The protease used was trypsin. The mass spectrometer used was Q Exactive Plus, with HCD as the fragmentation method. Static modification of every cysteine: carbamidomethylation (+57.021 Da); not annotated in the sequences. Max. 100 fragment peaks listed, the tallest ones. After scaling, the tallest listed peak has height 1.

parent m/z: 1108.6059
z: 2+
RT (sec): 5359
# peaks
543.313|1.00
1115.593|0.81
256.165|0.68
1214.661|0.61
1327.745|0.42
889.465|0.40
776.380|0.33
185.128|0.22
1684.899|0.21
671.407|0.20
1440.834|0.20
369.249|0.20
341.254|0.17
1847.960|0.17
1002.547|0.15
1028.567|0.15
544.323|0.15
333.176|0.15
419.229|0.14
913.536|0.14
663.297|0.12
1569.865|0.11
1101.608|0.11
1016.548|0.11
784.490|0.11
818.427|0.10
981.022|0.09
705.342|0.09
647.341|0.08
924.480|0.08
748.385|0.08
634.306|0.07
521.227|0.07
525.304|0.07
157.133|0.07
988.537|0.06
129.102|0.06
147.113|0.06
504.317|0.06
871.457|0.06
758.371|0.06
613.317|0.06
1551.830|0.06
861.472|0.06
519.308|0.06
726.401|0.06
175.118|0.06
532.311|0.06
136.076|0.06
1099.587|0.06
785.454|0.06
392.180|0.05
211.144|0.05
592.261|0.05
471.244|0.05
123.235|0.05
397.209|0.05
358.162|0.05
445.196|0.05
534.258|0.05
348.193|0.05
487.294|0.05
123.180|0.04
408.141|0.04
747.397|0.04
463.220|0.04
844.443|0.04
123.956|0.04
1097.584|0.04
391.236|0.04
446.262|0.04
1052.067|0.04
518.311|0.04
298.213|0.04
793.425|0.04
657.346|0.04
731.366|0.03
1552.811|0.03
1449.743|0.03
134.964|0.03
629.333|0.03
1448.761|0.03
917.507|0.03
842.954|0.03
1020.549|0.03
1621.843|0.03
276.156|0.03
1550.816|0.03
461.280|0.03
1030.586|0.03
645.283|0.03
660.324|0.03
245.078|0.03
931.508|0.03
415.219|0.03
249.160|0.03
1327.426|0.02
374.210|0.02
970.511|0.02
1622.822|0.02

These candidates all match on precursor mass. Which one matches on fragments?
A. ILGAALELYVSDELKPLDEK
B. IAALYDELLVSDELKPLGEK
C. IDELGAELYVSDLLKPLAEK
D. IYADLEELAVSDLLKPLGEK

B, which is IAALYDELLVSDELKPLGEK. Looking at matched b and y ions, we get 5 for A, 30 for B, 5 for C and 11 for D.

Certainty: 0.99
Labelled peaks: 129.102 y1-H2O, 136.076 Imm-Y, 147.113 y1, 157.133 a2, 185.128 b2, 211.144 int(PL), 245.078 int(DE), 256.165 b3, 276.156 y2, 333.176 y3, 341.254 a4, 348.193 int(ALY), 358.162 int(DEL), 369.249 b4, 392.180 int(LYD), 397.209 int(PLGE), 408.141 int(YDE), 415.219 int(LVSD), 419.229 int(AALY), 446.262 y4, 463.220 int(ALYD), 471.244 int(DELL), 504.317 a5, 521.227 int(LYDE), 525.304 y5-H2O, 532.311 b5, 543.313 y5, 629.333 b6-H2O, 647.341 b6, 671.407 y6, 748.385 a7, 758.371 b7-H2O, 776.380 b7, 784.490 y7, 842.954 y15++, 861.472 a8, 871.457 b8-H2O, 889.465 b8, 913.536 y8, 924.480 y16++, 981.022 y17++, 1002.547 b9, 1016.548 y18++, 1028.567 y9, 1052.067 y19++, 1097.584 y10-H2O, 1099.587 prec-H2O++, 1101.608 b10, 1115.593 y10, 1214.661 y11, 1327.745 y12, 1440.834 y13, 1569.865 y14, 1684.899 y15, 1847.960 y16